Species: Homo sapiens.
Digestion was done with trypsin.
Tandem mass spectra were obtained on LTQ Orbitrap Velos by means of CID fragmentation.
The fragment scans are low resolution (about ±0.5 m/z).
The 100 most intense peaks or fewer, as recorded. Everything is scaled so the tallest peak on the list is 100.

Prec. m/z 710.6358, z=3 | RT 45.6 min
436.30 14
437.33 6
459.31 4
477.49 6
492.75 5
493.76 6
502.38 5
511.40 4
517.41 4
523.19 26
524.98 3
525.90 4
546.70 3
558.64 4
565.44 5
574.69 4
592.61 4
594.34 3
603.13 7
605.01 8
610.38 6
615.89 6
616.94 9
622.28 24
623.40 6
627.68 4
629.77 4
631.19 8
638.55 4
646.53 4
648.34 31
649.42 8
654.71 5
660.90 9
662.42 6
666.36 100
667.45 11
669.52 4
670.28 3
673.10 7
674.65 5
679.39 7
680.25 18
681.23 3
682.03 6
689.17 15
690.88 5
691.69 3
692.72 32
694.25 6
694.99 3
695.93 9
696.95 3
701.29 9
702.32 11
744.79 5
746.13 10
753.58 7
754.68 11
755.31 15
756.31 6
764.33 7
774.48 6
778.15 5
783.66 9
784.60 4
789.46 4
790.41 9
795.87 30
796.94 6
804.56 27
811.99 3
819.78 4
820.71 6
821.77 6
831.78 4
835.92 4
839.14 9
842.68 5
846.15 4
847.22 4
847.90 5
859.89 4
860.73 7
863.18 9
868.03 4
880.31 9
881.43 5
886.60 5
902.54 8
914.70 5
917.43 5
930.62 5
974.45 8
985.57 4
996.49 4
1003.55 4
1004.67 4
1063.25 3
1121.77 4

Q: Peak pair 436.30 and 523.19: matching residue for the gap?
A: That is a gap of 86.89, so it matches serine (S) (residue mass 87.03).

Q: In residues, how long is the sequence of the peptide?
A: 18 residues in total.

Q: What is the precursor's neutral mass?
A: 2128.886 Da, found by subtracting 1.00728 from the m/z and multiplying the difference by 3.

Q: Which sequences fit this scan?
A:
#1 HTDVSSFQTMDQMVSNM[Oxidation]R (0.99)

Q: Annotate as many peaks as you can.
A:
ion	m/z
y3 +NM[Oxidation]R	436.30
y4 +S	523.19
y5 +V	622.28
y8 +DQM	996.49
b12++	689.17
b13++ +M	754.68
b14++ +V	804.56
b12-H2O++	680.25
y5 isotope	623.40

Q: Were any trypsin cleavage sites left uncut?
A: It has none.

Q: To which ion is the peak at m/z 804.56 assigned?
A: m/z 804.56, ion b14++, the first 14 residues (HTDVSSFQTMDQMV), charge 2+.